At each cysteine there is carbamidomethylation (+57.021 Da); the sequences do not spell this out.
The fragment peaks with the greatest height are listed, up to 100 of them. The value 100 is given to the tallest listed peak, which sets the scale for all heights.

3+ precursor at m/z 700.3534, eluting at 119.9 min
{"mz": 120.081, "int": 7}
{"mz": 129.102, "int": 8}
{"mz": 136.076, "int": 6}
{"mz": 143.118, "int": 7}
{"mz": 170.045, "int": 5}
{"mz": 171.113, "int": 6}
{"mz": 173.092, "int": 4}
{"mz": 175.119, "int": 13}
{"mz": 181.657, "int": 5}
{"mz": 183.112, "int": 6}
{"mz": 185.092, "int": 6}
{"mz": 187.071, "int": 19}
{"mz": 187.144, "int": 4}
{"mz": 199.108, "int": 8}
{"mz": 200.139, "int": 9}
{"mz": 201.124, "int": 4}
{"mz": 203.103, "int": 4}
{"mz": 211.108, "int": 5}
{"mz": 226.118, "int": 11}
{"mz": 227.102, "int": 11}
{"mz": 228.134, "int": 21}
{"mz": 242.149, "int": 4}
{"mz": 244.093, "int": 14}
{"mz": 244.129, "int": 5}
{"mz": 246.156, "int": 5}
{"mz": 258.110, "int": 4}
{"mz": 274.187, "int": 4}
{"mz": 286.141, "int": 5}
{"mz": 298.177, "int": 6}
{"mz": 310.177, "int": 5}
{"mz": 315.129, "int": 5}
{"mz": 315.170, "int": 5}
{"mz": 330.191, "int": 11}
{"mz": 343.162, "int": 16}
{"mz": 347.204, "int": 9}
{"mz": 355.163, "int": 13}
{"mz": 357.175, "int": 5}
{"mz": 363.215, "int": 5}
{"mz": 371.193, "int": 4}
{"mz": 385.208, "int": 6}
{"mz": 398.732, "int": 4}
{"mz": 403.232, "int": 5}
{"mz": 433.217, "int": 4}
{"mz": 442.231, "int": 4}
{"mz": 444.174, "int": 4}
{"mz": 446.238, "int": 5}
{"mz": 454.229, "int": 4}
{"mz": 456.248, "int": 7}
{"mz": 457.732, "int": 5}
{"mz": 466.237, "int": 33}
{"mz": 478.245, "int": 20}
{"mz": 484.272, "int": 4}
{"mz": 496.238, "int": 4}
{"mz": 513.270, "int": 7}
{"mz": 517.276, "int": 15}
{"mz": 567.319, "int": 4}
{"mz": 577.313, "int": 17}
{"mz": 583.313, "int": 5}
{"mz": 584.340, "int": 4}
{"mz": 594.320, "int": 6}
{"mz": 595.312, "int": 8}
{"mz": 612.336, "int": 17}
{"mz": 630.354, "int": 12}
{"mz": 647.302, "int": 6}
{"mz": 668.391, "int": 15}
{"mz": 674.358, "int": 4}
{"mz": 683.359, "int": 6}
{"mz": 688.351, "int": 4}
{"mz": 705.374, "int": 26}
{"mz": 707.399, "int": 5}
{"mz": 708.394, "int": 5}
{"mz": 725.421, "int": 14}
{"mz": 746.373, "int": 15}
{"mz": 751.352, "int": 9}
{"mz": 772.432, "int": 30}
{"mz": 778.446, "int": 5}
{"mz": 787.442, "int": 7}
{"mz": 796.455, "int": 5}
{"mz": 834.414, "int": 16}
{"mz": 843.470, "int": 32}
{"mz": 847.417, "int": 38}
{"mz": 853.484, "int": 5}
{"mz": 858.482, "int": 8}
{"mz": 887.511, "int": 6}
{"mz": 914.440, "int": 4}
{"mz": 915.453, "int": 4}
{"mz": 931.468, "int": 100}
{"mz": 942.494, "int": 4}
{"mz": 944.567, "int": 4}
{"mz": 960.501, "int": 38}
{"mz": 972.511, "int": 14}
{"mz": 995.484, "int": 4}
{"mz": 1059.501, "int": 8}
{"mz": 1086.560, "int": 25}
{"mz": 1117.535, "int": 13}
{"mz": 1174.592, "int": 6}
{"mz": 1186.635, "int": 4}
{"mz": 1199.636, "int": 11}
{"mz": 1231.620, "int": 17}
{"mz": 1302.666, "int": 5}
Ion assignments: 175.12 = y1; 246.16 = y2; 347.20 = y3; 478.25 = y4; 577.31 = y5; 705.37 = y6; 834.41 = y7; 931.47 = y8; 466.24 = y8^2+; 1117.54 = y10; 228.13 = b2; 456.25 = b4; 513.27 = b5; 612.34 = b6; 725.42 = b7; 796.46 = b8; 853.48 = b9; 688.35 = y6-NH3; 914.44 = y8-NH3; 211.11 = b2-NH3; 310.18 = b3-NH3; 496.24 = b5-NH3; 594.32 = b6-H2O; 595.31 = b6-NH3; 707.40 = b7-H2O; 708.39 = b7-NH3; 778.45 = b8-H2O; 200.14 = a2; 584.34 = a6; 242.15 = internal-LAG; 244.09 = internal-GEG; 258.11 = internal-AGE; 286.14 = internal-VEG; 315.13 = internal-AGEG; 355.16 = internal-PEQ; 357.18 = internal-EQV; 371.19 = internal-LAGE; 385.21 = internal-VVEG; 454.23 = internal-PEQV
Possible identities:
1. QVVEGVLAGEGEPEQVMTAR (confidence 99%)
Mods: none
Elemental formula: C88H147N25O32S
Theoretical neutral mass: 2098.0365 Da
Matched intensity: 45%
Protein match: Aspartyl/glutamyl-tRNA(Asn/Gln) amidotransferase subunit B (gatB, P9WN61)
Taxon: Mycobacterium tuberculosis
Precursor neutral mass: 2098.038 Da
Order not fixed by the main ion series: Q1-V2, V3-E4, G11-E12

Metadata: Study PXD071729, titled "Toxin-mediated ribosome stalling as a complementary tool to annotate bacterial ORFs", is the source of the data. The biological material was derived from Mycobacterium tuberculosis H37Rv. Proteins were subjected to digestion with trypsin. What were the spectra measured on? Orbitrap Eclipse.